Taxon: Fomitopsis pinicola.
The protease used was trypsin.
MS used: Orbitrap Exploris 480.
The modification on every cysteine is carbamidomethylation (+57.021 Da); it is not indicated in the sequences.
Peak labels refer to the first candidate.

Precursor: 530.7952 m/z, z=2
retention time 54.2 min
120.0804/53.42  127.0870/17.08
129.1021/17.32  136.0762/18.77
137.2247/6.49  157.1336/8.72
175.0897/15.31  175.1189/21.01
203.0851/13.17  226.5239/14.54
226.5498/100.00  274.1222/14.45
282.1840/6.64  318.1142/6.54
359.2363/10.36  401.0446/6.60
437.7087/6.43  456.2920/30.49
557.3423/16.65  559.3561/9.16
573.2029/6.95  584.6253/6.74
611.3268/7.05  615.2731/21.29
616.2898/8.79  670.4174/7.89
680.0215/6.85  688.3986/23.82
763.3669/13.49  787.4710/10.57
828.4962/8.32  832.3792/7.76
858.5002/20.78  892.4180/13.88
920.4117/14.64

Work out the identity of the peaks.
175.1189 [y1] | 359.2363 [y3] | 559.3561 [y5] | 688.3986 [y6] | 787.4710 [y7] | 858.5002 [y8] | 203.0851 [b2] | 274.1222 [b3] | 175.0897 [a2]

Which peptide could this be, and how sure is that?
AMAVELSIAR (99%)
Probable co-eluting peptide: RAEEEFSALTPLAR (3+), giving 456.2920 [y4] | 557.3423 [y5] | 615.2731 [b5] | 828.4962 [y8] | 920.4117 [b8]